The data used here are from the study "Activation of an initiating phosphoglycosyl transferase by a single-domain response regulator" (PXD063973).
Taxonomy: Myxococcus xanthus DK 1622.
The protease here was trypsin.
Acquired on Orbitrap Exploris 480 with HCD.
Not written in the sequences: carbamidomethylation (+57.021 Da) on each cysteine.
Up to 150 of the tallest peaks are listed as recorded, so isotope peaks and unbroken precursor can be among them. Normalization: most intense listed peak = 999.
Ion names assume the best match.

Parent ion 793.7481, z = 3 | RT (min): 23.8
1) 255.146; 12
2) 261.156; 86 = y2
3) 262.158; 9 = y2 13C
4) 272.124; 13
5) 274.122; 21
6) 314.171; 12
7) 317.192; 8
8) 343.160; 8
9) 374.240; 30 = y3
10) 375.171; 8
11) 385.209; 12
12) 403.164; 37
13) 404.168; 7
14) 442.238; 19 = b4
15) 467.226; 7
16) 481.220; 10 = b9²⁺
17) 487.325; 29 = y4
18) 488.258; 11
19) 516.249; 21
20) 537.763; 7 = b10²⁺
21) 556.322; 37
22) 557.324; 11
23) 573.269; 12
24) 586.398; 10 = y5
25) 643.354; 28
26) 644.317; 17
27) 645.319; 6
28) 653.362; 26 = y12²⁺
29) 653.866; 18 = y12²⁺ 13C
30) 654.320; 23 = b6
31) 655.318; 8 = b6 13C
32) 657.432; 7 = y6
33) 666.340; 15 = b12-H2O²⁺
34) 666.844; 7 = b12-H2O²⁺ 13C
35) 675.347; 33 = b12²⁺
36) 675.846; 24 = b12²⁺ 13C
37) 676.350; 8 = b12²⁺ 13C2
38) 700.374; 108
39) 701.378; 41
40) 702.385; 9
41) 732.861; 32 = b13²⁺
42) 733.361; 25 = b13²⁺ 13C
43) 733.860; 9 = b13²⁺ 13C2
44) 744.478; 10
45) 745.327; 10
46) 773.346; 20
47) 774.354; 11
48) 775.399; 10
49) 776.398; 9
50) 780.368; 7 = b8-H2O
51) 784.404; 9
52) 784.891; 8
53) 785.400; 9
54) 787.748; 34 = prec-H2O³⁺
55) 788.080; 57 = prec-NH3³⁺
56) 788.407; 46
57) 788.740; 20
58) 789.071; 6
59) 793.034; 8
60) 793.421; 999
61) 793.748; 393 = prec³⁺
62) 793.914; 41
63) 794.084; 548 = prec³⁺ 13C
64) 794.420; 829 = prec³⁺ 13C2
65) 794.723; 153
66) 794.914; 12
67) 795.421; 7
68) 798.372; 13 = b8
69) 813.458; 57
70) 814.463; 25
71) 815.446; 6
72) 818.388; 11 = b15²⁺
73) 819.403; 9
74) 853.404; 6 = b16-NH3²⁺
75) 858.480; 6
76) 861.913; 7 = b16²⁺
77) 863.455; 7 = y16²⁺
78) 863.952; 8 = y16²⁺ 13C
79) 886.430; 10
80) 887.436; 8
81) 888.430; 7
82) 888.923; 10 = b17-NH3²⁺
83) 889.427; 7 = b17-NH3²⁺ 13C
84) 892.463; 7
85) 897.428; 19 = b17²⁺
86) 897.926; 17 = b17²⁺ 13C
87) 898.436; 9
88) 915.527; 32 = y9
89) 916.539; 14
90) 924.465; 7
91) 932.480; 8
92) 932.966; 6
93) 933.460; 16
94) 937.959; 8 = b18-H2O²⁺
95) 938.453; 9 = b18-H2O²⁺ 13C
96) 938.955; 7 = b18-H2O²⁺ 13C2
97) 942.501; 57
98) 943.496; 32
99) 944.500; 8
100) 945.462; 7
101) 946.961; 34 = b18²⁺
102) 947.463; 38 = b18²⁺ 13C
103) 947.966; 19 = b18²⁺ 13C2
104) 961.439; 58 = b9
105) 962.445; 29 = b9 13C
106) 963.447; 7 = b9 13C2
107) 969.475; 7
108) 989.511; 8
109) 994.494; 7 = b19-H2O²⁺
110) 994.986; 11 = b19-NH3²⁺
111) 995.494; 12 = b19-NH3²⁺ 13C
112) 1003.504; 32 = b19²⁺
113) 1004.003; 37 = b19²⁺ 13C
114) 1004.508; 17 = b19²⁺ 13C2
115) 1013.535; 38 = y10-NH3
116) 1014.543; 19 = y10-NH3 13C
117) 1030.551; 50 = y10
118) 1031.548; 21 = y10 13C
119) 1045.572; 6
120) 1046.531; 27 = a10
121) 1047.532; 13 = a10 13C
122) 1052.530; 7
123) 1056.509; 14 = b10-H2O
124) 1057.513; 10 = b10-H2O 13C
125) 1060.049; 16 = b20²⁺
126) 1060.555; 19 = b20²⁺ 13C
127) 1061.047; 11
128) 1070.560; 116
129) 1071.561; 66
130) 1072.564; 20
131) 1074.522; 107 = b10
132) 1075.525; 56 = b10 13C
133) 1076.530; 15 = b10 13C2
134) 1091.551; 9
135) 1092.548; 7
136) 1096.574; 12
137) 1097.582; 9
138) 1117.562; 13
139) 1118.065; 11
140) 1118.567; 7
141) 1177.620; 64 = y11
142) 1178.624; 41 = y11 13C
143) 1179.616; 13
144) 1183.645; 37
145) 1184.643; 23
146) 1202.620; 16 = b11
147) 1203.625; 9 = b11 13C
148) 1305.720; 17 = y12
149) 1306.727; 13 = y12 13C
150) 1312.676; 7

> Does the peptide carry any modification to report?
No, there is none to report.

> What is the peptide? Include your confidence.
EVGRPDGSYIKFDGNSAVLINK - 99%
Looks chimeric with: MAAELGAELGSPAAAAR [z=2] - b3 274.122, y3 317.192, b4 403.164, b5 516.249, y6 556.322, b6 573.269, y7 643.354, y8 700.374, b8 773.346, y9 813.458, b9 886.430, y10 942.501, y12 1070.560, y13 1183.645